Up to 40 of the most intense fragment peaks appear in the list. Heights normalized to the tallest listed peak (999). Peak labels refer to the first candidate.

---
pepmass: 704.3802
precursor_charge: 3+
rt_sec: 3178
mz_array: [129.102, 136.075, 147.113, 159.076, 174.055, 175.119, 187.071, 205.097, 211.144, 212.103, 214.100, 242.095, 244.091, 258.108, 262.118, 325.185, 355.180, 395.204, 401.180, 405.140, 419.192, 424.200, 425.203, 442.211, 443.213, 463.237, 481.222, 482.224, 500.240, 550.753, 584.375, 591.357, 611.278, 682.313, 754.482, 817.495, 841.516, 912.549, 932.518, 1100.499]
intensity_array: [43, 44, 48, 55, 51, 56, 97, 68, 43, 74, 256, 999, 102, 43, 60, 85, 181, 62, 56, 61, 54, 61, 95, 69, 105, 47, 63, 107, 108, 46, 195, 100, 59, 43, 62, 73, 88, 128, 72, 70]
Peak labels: 129.102 (y1-H2O) | 136.075 (imm. Y) | 147.113 (y1) | 401.180 (b4-H2O) | 419.192 (b4) | 584.375 (y5) | 754.482 (y7) | 841.516 (y8) | 912.549 (y9) | 1100.499 (b11)
Proposed sequence: YGPTPQAGEQAVASGLPNILK (good)
Chemical formula: C94H151N25O30; Intensity explained: 19%; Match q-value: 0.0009; Precursor neutral mass: 2110.119 Da; Order not fixed by the main ion series: Y1-T4, P5-A11, G15-L16, P17-L20

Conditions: Peptides were generated by digestion with trypsin. The spectra come from Q Exactive, and fragmentation was by HCD.